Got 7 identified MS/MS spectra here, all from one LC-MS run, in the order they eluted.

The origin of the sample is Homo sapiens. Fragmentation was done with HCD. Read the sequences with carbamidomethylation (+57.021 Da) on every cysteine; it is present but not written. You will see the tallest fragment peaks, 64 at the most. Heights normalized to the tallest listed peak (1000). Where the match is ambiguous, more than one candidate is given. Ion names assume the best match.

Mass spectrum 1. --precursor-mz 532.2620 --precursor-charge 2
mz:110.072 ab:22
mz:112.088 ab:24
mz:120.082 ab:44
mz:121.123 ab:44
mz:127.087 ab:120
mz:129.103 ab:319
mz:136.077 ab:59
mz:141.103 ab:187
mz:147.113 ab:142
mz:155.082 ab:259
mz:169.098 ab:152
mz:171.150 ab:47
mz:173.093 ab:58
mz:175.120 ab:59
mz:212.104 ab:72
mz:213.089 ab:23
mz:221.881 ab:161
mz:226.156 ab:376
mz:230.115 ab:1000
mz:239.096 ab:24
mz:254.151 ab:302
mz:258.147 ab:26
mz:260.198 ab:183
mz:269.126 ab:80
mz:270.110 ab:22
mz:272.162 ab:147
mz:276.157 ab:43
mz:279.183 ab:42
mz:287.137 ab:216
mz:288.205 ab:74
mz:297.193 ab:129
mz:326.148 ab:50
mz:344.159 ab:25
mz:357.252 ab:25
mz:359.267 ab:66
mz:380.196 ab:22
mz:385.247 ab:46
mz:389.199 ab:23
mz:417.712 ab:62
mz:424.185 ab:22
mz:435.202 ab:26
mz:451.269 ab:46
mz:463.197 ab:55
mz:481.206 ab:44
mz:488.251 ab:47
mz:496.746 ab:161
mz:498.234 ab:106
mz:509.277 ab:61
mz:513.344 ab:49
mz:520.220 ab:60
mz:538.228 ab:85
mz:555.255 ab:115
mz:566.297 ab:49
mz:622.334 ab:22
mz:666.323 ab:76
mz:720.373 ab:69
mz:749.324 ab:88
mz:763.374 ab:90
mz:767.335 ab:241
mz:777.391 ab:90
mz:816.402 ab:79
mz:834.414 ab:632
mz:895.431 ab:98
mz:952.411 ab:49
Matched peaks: {"y3": 230.115, "b10": 834.414, "internal PK": 226.156, "internal GP": 155.082, "y10": 767.335, "y4": 287.137, "a2": 141.103, "y12²⁺": 496.746, "b2": 169.098, "b3": 297.193, "internal GP-CO": 127.087, "y8": 555.255, "y7": 498.234, "y11": 895.431, "b9": 777.391, "y10-H2O": 749.324, "y4-H2O": 269.126, "b10-H2O": 816.402, "y3-H2O": 212.104, "b8": 720.373, "b10²⁺": 417.712, "b5": 509.277, "b6": 566.297, "internal PDGPGG": 481.206, "b3-H2O": 279.183, "y5": 344.159, "b9²⁺": 389.199, "internal PD": 213.089, "b9-H2O²⁺": 380.196, "internal PDG": 270.110, "internal PDGPG": 424.185}
Call: APKPDGPGGGPGG
Chance of being right: 99%
Molecular formula: C45H70N14O16; Mass error: +0.0 ppm; From protein: RNA-binding protein FUS (FUS, P35637); Species: Homo sapiens

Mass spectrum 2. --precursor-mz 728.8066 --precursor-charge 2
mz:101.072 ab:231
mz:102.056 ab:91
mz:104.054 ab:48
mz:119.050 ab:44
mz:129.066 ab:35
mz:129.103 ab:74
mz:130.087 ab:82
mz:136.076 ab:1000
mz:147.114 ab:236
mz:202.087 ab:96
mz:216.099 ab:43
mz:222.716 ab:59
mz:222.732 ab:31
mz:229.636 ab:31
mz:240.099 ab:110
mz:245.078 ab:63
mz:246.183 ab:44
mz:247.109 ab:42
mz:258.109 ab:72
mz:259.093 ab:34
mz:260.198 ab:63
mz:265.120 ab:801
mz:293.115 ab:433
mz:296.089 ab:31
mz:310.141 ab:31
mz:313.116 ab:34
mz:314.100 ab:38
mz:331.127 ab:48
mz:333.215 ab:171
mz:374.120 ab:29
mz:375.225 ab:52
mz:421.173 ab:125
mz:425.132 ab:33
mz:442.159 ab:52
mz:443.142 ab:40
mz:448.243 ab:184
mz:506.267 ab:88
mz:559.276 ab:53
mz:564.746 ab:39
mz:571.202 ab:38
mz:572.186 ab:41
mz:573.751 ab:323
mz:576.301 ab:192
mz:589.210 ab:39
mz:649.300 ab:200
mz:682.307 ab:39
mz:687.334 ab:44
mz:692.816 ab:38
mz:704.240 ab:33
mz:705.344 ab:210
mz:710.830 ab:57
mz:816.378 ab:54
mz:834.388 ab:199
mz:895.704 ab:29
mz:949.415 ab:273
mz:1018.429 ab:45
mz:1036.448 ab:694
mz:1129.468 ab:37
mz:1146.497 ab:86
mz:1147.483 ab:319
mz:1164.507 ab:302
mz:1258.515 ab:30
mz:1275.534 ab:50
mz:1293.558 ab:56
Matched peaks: {"immonium Y": 136.076, "a2": 265.120, "y9": 1036.448, "b2": 293.115, "y10-H2O²⁺": 573.751, "y10-NH3": 1147.483, "y10": 1164.507, "y8": 949.415, "y1": 147.114, "immonium Q": 101.072, "y6": 705.344, "y7": 834.388, "y5": 576.301, "y4": 448.243, "y3": 333.215, "b3": 421.173, "internal EQ-H2O": 240.099, "immonium E": 102.056, "y10-H2O": 1146.497, "y1-NH3": 130.087, "y1-H2O": 129.103, "internal EQ": 258.109, "internal DE": 245.078, "y11": 1293.558, "y7-H2O": 816.378, "y5-NH3": 559.276, "y11-H2O": 1275.534, "internal QSD": 331.127, "y9-H2O": 1018.429, "y2": 246.183, "y6-H2O": 687.334, "internal QS": 216.099, "internal EE": 259.093, "internal QSD-H2O": 313.116, "internal DEE": 374.120}
Call: YEQSDEEQDSVK
Chance of being right: 99%
Molecular formula: C59H89N15O28; Mass error: -1.0 ppm; From protein: Putative lipid scramblase CLPTM1 (CLPTM1, O96005); Species: Homo sapiens

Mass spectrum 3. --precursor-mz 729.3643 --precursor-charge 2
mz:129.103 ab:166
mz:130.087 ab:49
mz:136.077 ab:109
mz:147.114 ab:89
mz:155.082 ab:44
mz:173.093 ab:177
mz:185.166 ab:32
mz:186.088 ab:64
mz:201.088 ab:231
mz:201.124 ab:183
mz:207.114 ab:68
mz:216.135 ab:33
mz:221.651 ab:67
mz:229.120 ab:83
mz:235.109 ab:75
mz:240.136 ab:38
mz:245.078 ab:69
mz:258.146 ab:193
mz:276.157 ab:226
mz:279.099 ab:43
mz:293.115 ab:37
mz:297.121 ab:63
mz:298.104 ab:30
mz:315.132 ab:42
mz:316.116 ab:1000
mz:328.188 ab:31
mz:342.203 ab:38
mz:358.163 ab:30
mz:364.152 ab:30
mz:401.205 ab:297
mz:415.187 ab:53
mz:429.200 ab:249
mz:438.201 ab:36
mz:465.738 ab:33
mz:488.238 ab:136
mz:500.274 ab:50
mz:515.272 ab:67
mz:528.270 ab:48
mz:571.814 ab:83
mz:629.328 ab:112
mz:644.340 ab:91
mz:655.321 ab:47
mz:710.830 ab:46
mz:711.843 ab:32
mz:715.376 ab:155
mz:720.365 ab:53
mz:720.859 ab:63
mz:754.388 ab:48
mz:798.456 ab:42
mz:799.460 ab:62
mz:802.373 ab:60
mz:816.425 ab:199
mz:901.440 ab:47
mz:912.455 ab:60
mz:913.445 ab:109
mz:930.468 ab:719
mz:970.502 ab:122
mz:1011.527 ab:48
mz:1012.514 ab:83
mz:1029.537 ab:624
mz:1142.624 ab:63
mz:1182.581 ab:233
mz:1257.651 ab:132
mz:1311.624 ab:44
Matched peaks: {"b3": 316.116, "y8": 930.468, "y9": 1029.537, "a4": 401.205, "b4": 429.200, "b11": 1182.581, "b2": 201.088, "y2": 276.157, "y7": 816.425, "y2-H2O": 258.146, "internal DI-CO": 201.124, "a2": 173.093, "y1-H2O": 129.103, "y6": 715.376, "y4": 488.238, "y11": 1257.651, "b9": 970.502, "y11²⁺": 629.328, "y8-NH3": 913.445, "y5": 644.340, "y1": 147.114, "internal DI": 229.120, "y10²⁺": 571.814, "y9-NH3": 1012.514, "internal ED": 245.078, "y9²⁺": 515.272, "y10": 1142.624, "prec-NH3²⁺": 720.859, "y8-H2O": 912.455, "prec-H2O²⁺": 720.365, "a5": 500.274, "y1-NH3": 130.087, "y9-H2O": 1011.527, "b5": 528.270, "b12": 1311.624, "y8²⁺": 465.738, "internal DIV": 328.188, "b3-H2O": 298.104, "internal EDI": 358.163}
Call: AEDIVNTARPDEK
Chance of being right: 99%
Molecular formula: C60H100N18O24; Mass error: -1.2 ppm; From protein: Alpha-actinin-4 (ACTN4, O43707); Species: Homo sapiens

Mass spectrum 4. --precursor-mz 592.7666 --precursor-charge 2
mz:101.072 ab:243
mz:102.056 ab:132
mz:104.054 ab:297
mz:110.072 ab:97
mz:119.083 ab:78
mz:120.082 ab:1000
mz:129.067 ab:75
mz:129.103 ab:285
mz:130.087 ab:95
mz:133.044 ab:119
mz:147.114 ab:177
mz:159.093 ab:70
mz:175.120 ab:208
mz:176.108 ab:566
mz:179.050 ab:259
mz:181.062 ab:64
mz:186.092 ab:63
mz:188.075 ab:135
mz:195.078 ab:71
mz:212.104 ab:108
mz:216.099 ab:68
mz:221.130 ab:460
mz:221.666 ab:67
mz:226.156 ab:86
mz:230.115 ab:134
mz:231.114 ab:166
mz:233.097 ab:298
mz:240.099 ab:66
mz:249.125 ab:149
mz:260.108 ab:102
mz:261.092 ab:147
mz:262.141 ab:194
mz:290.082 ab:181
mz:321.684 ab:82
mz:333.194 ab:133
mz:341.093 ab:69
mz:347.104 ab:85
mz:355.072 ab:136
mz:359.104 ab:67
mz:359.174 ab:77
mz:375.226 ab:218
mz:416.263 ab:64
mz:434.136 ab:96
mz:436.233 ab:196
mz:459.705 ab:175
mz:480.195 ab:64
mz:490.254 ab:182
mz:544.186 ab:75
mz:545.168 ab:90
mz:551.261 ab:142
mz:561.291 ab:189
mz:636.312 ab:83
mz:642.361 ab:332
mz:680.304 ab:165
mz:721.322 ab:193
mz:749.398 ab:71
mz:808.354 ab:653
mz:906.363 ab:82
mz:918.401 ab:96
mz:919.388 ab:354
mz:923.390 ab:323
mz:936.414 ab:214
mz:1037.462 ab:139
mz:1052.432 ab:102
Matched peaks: {"immonium F": 120.082, "y7": 808.354, "a2": 221.130, "y8-NH3": 919.388, "b8": 923.390, "y1-H2O": 129.103, "immonium Q": 101.072, "y3": 375.226, "y8": 936.414, "y2": 262.141, "y6": 721.322, "y5": 561.291, "y4": 490.254, "y1": 147.114, "y8-H2O²⁺": 459.705, "b2-H2O": 231.114, "b2": 249.125, "y9": 1037.462, "internal TQ": 230.115, "immonium C(cam)": 133.044, "internal TQ-H2O": 212.104, "internal SCAD": 434.136, "y8-H2O": 918.401, "y1-NH3": 130.087, "internal CAD": 347.104, "b8-NH3": 906.363, "b3-H2O": 359.174, "internal QS": 216.099}
Call: FTQSCADLDK
Chance of being right: 99%
Molecular formula: C49H77N13O19S; Mass error: +0.6 ppm; From protein: Spectrin beta chain, non-erythrocytic 1 (SPTBN1, Q01082); Species: Homo sapiens

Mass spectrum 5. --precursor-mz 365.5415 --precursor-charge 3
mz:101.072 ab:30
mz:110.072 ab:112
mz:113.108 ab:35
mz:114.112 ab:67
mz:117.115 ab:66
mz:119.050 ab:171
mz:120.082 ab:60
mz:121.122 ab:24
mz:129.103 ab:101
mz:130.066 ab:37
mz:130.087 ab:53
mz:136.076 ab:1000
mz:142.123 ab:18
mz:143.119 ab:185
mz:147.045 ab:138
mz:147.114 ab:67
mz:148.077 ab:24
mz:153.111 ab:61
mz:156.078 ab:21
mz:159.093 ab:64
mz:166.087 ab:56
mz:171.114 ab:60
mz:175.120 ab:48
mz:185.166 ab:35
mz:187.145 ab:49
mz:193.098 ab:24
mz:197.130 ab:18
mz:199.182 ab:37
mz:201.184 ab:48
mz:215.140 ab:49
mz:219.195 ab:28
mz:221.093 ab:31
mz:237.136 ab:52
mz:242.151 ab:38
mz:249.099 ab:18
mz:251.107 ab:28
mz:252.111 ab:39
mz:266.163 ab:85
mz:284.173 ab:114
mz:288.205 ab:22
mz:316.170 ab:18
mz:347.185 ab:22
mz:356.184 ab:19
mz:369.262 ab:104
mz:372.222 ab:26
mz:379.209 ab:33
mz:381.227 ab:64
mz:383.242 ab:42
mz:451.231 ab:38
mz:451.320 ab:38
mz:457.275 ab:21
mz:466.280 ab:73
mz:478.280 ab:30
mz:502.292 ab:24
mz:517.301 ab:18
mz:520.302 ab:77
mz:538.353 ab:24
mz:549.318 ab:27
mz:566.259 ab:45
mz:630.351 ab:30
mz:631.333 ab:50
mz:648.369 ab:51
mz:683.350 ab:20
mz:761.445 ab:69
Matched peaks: {"immonium Y": 136.076, "internal GL-CO": 143.119, "y2": 284.173, "immonium H": 110.072, "y1-H2O": 129.103, "y2-H2O": 266.163, "y4": 520.302, "y8²⁺": 466.280, "y6": 761.445, "y1": 147.114, "y6²⁺": 381.227, "internal GL": 171.114, "y1-NH3": 130.087, "internal HV": 237.136, "y5-NH3": 631.333, "y3": 383.242, "internal LQ": 242.151, "internal LQH": 379.209, "b2": 221.093, "immonium Q": 101.072, "internal LQHV": 478.280, "a2": 193.098, "y4-H2O": 502.292, "b3-H2O": 316.170}
Call: YGLLQHVHK
Chance of being right: 99%
Molecular formula: C51H79N15O12; Mass error: -0.5 ppm; From protein: Partitioning defective 6 homolog beta (PARD6B, Q9BYG5); Species: Homo sapiens

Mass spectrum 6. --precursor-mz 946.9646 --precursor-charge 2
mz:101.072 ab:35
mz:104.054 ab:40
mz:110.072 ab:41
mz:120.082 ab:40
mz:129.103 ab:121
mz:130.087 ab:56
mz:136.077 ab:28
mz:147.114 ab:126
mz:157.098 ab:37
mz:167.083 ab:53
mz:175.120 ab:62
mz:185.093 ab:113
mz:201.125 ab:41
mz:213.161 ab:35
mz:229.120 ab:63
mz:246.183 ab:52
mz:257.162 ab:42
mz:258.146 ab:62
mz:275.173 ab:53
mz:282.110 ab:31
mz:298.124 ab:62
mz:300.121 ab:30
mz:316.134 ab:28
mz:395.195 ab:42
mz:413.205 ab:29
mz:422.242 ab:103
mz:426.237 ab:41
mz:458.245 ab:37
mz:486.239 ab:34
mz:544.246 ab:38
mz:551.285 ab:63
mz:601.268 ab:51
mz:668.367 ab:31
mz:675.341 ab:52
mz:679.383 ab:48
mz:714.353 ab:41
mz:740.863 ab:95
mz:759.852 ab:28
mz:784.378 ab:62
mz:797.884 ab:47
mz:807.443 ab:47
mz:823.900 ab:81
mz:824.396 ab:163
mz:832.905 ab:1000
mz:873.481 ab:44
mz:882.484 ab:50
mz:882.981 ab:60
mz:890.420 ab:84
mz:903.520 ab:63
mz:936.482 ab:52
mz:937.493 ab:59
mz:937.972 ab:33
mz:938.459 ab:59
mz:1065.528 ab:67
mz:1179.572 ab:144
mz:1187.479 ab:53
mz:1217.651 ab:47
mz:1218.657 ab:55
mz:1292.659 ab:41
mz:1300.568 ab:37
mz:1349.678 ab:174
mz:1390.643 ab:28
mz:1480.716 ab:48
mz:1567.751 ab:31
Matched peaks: {"y14²⁺": 832.905, "y11": 1349.678, "y14-NH3²⁺": 824.396, "y9": 1179.572, "y1": 147.114, "y1-H2O": 129.103, "internal PS": 185.093, "y3": 422.242, "y12²⁺": 740.863, "y15²⁺": 890.420, "y14-H2O²⁺": 823.900, "y8": 1065.528, "b2": 229.120, "y4": 551.285, "y13²⁺": 784.378, "y2-NH3": 258.146, "internal PSM-H2O": 298.124, "y7 isotope": 937.493, "y1-NH3": 130.087, "y2": 275.173, "internal PS-H2O": 167.083, "y11²⁺": 675.341, "y7": 936.482, "b6": 601.268, "y12": 1480.716, "y5": 679.383, "y6": 807.443, "y2-H2O": 257.162, "b4-H2O": 395.195, "a2": 201.125, "y10": 1292.659, "b7": 714.353, "immonium M": 104.054, "immonium F": 120.082, "b5": 544.246, "internal PS-CO": 157.098, "immonium Q": 101.072, "internal PSMGL": 486.239, "internal DPS-H2O": 282.110, "y13": 1567.751, "internal DPS": 300.121, "b4": 413.205, "internal PSM": 316.134}
Call: IDPSMGLNEEQKEFQK
Chance of being right: 99%
Molecular formula: C81H129N21O29S; Mass error: +8.5 ppm; From protein: Isobutyryl-CoA dehydrogenase, mitochondrial (ACAD8, Q9UKU7); Species: Homo sapiens

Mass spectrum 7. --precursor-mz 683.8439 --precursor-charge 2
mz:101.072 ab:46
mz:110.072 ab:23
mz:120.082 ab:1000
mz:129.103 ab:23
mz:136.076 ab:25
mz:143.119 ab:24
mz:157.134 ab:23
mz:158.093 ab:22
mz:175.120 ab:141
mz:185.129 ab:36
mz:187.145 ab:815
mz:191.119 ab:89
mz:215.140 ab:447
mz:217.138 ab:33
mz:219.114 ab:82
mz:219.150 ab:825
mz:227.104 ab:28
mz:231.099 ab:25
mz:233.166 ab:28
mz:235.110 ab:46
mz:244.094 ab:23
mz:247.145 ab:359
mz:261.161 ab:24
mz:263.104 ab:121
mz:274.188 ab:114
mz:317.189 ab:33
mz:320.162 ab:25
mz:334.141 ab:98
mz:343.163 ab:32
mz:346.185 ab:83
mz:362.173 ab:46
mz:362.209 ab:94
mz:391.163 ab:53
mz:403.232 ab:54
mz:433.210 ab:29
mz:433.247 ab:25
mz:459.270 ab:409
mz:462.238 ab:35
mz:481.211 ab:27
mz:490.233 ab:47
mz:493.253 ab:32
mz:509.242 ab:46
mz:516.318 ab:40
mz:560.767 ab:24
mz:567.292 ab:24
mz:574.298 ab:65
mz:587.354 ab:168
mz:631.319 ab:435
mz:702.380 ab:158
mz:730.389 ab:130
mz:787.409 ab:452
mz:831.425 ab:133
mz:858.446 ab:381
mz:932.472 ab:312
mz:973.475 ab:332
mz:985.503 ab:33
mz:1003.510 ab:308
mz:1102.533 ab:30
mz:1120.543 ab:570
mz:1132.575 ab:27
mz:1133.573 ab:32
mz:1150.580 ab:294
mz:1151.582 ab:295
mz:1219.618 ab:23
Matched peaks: {"immonium F": 120.082, "a2": 219.150, "y11": 1120.543, "y8": 787.409, "y6": 631.319, "y4": 459.270, "y9": 858.446, "b2": 247.145, "y10": 973.475, "y1": 175.120, "y7": 730.389, "internal FD": 263.104, "internal FDA": 334.141, "y3": 346.185, "y5": 574.298, "internal FDAG": 391.163, "b4": 509.242, "internal FD-CO": 235.110, "internal VFD": 362.173, "internal DAGV": 343.163, "y11-H2O": 1102.533, "internal VFDA": 433.210, "internal DAG": 244.094, "y12": 1219.618, "y1-NH3": 158.093}
Call: FVFDAGVGDIGNR
Chance of being right: 99%
Molecular formula: C61H91N17O19; Mass error: +4.0 ppm; From protein: L-2-hydroxyglutarate dehydrogenase, mitochondrial (L2HGDH, Q9H9P8); Species: Homo sapiens